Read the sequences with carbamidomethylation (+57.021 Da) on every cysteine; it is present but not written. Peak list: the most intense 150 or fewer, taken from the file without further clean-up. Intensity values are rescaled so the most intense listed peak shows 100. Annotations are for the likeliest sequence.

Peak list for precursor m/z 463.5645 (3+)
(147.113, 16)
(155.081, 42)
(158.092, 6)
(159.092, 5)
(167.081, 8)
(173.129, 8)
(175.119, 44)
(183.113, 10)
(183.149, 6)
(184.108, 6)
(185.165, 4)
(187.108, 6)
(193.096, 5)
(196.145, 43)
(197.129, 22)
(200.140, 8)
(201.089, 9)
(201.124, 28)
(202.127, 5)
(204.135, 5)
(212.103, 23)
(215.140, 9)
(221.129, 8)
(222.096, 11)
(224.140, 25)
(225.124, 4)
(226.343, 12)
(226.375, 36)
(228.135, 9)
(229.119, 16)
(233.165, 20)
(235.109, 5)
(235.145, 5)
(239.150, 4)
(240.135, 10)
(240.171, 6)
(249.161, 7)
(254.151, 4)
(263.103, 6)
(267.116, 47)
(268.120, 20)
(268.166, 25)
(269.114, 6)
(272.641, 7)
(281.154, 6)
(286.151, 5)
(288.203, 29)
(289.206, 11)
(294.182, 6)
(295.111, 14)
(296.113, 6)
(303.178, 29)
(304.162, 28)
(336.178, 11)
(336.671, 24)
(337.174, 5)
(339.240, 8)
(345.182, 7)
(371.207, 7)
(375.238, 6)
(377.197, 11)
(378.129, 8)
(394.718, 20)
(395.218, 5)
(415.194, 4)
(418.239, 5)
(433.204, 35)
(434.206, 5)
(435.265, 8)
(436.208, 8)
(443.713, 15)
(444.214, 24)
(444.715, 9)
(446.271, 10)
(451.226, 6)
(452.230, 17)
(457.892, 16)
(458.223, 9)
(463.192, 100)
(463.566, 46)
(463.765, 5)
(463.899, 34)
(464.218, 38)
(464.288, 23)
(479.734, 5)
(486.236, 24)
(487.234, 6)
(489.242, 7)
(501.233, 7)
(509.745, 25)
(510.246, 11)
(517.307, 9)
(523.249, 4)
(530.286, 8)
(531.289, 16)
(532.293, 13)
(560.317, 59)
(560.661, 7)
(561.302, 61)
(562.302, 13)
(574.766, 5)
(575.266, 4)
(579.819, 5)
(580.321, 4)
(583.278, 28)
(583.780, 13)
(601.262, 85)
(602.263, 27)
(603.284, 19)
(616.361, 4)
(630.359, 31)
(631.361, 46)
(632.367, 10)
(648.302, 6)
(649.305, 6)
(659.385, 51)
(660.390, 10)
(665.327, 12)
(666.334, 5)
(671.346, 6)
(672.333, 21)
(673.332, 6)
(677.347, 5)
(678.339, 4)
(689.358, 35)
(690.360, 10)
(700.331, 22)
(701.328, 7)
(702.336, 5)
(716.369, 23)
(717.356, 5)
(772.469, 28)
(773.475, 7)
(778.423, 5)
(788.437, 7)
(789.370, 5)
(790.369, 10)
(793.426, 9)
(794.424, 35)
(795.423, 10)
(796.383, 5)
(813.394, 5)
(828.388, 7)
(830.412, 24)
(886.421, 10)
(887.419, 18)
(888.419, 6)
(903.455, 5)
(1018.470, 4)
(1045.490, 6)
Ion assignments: -
Potential peptides: none found

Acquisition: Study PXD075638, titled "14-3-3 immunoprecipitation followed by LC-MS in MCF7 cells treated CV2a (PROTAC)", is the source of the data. The sample analysed here came from Homo sapiens. The study tests whether a molecular glue-based PROTAC (CV2a), linking a 14-3-3/ERα stabilizer to a VHL ligand, stabilizes the 14-3-3/ERα complex in cells. MCF7 cells were treated with vehicle (DMSO) or 10 µM CV2a for 6 or 24 h, and endogenous 14-3-3 was immunoprecipitated and its interactors were profiled by label-free LC-MS/MS. The sample: strain: MCF7; material: cells; extract: pan-14-3-3 immunoprecipitation. Protein cleavage by trypsin. Instrument and fragmentation method: Orbitrap Exploris 480, HCD.